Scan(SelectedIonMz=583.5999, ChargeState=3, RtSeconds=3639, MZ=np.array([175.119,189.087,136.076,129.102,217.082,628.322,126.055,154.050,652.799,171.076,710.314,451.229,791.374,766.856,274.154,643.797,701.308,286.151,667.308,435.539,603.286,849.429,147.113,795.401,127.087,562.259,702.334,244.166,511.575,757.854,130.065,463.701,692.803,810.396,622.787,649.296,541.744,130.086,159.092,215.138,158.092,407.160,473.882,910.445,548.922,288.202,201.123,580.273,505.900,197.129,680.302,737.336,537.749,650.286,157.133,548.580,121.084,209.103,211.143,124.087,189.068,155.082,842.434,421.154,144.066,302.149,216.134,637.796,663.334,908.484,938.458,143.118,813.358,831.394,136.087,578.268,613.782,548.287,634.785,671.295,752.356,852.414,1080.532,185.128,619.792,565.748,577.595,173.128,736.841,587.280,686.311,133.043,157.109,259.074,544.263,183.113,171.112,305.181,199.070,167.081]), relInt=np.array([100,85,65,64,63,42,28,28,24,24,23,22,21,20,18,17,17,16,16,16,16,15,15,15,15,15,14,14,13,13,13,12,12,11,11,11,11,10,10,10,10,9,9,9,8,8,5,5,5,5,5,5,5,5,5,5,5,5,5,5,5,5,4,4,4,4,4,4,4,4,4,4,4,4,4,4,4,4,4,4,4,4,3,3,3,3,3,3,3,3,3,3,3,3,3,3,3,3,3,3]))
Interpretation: no reliable match
Observed mass: 1747.778 Da

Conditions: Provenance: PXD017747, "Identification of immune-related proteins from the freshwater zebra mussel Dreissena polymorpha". Sample: Dreissena polymorpha. The enzyme used for digestion was trypsin. Mass spectrometer: Q Exactive HF.